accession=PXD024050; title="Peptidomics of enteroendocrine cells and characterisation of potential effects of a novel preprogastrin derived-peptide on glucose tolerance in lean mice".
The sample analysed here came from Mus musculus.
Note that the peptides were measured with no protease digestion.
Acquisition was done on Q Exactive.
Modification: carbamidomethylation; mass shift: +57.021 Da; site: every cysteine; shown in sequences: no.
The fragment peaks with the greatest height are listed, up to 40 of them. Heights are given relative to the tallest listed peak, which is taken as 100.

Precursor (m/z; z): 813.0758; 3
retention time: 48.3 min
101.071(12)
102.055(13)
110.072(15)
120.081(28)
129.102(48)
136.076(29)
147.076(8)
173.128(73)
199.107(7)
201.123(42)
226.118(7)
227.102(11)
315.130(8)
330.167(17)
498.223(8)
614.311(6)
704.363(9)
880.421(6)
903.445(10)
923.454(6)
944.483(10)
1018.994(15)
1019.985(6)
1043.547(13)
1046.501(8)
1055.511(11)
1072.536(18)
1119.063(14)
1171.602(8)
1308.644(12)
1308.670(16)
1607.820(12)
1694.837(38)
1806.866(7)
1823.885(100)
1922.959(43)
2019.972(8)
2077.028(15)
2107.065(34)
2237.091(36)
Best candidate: SIEANVESAEVHVQQANQQLSR (confidence 99%)
Modifications: none
Calculated mass: 2436.1993 Da
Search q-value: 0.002
Organism: Mus musculus
Neutral mass: 2436.206 Da
Identified fragments:
101.071(12) imm(Q)
102.055(13) imm(E)
110.072(15) imm(H)
120.081(28) none
129.102(48) none
136.076(29) none
147.076(8) none
173.128(73) a(2)
199.107(7) none
201.123(42) b(2)
226.118(7) none
227.102(11) none
315.130(8) internal EAN
330.167(17) b(3)
498.223(8) b(5)-NH3
614.311(6) b(6)
704.363(9) y(12)++
880.421(6) none
903.445(10) y(16)-H2O++
923.454(6) none
944.483(10) y(8)
1018.994(15) y(18)++
1019.985(6) none
1043.547(13) none
1046.501(8) none
1055.511(11) y(9)-NH3
1072.536(18) y(9)
1119.063(14) y(20)++
1171.602(8) y(10)
1308.644(12) none
1308.670(16) y(11)
1607.820(12) y(14)
1694.837(38) y(15)
1806.866(7) b(17)
1823.885(100) y(16)
1922.959(43) y(17)
2019.972(8) y(18)-NH3
2077.028(15) none
2107.065(34) none
2237.091(36) y(20)